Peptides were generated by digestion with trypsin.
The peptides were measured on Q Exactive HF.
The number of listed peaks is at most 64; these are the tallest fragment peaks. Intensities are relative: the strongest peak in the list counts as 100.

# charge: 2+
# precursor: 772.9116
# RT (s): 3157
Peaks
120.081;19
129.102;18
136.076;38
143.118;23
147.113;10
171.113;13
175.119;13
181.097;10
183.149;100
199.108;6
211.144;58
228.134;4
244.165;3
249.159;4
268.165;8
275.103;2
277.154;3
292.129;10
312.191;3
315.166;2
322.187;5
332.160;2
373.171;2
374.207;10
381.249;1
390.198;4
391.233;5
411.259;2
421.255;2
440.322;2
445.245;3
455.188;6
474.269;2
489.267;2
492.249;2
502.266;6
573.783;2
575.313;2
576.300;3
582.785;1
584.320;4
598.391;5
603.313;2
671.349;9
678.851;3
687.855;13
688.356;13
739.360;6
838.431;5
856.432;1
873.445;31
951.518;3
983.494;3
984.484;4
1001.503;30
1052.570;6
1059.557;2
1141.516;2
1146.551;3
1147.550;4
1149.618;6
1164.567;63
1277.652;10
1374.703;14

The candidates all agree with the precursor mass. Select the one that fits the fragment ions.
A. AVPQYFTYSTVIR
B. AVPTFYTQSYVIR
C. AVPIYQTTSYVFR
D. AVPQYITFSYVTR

The peptide is AVPIYQTTSYVFR (C). b and y ions matched in the spectrum: 6 for A, 6 for B, 15 for C and 7 for D.

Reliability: 99%
Fragment annotation: Imm-F 120.081, Imm-Y 136.076, a2 143.118, b2 171.113, y1 175.119, PI-CO internal 183.149, PI internal 211.144, IY-CO internal 249.159, b3 268.165, IY internal 277.154, YQ internal 292.129, y2 322.187, PIY internal 374.207, b4 381.249, y3 421.255, y8-H2O++ 492.249, PIYQ internal 502.266, y9-H2O++ 573.783, y9++ 582.785, y4 584.320, PIYQT internal 603.313, y5 671.349, y11-H2O++ 678.851, y11++ 687.855, y11++ isotope 688.356, y7 873.445, y8-H2O 983.494, y8-NH3 984.484, y8 1001.503, y9-H2O 1146.551, y9-NH3 1147.550, y9 1164.567, y10 1277.652, y11 1374.703